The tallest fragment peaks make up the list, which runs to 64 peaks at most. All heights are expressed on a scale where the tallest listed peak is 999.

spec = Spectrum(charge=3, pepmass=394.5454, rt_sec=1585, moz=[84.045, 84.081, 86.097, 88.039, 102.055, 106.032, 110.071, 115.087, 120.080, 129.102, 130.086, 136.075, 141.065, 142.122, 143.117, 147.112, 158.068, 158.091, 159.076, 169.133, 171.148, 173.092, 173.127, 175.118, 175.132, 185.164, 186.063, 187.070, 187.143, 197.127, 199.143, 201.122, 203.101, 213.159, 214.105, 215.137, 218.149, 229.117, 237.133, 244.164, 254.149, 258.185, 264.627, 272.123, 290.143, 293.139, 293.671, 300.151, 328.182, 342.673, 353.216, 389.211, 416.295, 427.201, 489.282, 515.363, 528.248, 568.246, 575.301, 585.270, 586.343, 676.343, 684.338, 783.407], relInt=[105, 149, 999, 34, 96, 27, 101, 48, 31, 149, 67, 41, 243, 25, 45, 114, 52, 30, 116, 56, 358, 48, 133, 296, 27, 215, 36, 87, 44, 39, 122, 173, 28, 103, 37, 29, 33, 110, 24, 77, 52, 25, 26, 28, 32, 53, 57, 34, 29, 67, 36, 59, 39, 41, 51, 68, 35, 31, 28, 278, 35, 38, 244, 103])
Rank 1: ADLVVVGTHDR, probability 0.99
Modifications: none
Molecular formula: C50H84N16O17
Calculated mass: 1180.6200 Da
Share of listed intensity explained: 63%
Cleavages seen: 9 of 10
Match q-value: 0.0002
Species: Nitrospira moscoviensis
Precursor neutral mass: 1180.614 Da
Residues whose order the peaks leave open: A1-D2
Peaks accounted for: [(86.097, "Imm-L/I"), (88.039, "Imm-D"), (110.071, "Imm-H"), (158.091, "y1-NH3"), (159.076, "a2"), (171.148, "internal VV-CO"), (175.118, "y1"), (185.164, "internal LV-CO"), (187.070, "b2"), (199.143, "internal VV"), (201.122, "internal DL-CO"), (213.159, "internal LV"), (214.105, "y3++"), (229.117, "internal DL"), (264.627, "y4++"), (290.143, "y2"), (293.139, "y5++"), (300.151, "b3"), (328.182, "internal DLV"), (342.673, "y6++"), (427.201, "y3"), (489.282, "y9-H2O++"), (528.248, "y4"), (568.246, "y5-NH3"), (585.270, "y5"), (684.338, "y6"), (783.407, "y7")]

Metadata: The sample is from Nitrospira moscoviensis. Recorded for this sample: run type: fraction series; strain: M-1; genome: NZ_CP011801.1; material: cells; medium: NOB mineral salts medium with nitrite; setting: membrane bioreactor, steady state; extract: soluble protein fraction, high pH reversed-phase fractionated; fraction: high pH fraction 2. Protease for the digest: trypsin. Measured on Q Exactive.